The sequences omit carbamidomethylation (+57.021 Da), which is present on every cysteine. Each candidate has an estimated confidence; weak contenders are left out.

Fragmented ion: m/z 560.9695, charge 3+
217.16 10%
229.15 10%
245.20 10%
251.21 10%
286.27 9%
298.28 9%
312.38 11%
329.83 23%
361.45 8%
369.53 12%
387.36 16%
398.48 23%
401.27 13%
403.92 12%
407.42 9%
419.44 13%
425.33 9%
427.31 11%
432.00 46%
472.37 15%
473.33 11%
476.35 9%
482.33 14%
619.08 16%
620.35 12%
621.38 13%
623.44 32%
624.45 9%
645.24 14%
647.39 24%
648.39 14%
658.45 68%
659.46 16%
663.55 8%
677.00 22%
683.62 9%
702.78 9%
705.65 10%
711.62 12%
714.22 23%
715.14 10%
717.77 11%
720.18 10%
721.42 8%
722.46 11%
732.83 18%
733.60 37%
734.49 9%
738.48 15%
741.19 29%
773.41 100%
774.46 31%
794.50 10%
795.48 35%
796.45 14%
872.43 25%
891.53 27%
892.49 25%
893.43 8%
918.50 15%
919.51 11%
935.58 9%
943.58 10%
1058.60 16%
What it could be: {"RAPQGIDGIDPEATLK": "99%"}
Modified residues: none
Chemical formula: C72H121N21O25
Theoretical neutral mass: 1679.8842 Da
Intensity explained: 43%
Bonds covered: 7 of 15
Source protein: RNA methyltransferase, TrmH family, group 1 (Bd3538, Q6MHK3)
Position in protein: 185-200
Organism: Bdellovibrio bacteriovorus
Order not shown by the fragments: R1-I6, P11-A13, L15-K16
Annotated peaks:
y(7): 773.41
y(6): 658.45
b(8): 795.48
b(6): 623.44
y(7)+i: 774.46
y(6)(2+): 329.83
b(8)(2+): 398.48
y(6)+i: 659.46
y(10): 1058.60
y(7)(2+): 387.36
b(7): 738.48
y(9)(2+): 472.37
b(8)+i: 796.45
a(5): 482.33
b(14)(2+): 711.62
b(6)(2+): 312.38
y(9): 943.58
a(4): 425.33
b(6)+i: 624.45
y(3): 361.45

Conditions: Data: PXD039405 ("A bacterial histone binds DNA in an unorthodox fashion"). Protease: trypsin. The experiment used CID for fragmentation. MS2 resolution: low (0.5 m/z tolerance).